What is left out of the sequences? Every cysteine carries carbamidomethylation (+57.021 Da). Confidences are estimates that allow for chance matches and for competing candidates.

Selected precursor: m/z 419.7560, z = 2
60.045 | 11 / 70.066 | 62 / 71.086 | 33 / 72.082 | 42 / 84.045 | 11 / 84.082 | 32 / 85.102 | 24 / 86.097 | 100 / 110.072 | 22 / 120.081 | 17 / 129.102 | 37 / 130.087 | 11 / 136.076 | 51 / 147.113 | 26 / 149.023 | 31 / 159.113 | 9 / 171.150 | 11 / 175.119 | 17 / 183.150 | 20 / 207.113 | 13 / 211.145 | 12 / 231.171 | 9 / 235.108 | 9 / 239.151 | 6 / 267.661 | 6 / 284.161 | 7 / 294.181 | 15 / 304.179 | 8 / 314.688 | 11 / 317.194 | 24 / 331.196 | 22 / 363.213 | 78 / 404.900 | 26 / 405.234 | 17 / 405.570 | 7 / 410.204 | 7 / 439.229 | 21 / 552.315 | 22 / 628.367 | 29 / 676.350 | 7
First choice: IPPTVPSK
Match confidence: 95%
Modifications: none
Formula: C39H67N9O11
Explained intensity: 54%
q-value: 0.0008
Protein match: Cargo-transport protein YPP1 (YPP1, P46951)
Protein's organism: Saccharomyces cerevisiae
Order not shown by the fragments: P3-V5, P6-S7
Fragment annotation:
147.113,y1
331.196,y3
628.367,y6
314.688,y6^2
363.213,y7^2
211.145,b2
129.102,y1-H2O
130.087,y1-NH3
183.150,a2
284.161,internal VPS
60.045,imm. S
70.066,imm. P
72.082,imm. V
84.082,imm. K-NH3
86.097,imm. L/I

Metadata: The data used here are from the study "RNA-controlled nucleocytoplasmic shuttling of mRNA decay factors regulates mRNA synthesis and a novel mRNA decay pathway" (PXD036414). The analysed material came from Saccharomyces cerevisiae. FLAG-tagged Xrn1 interactome affinity purified from yeast, separated by SDS-PAGE, in-gel trypsin digestion, LC-MS/MS on Q Exactive. Sample details: treatment: anti-FLAG pull-down (bait Xrn1-FLAG); extract: SDS-PAGE in-gel tryptic digest. The protein sample was treated with trypsin for digestion. Measured on Q Exactive (HCD).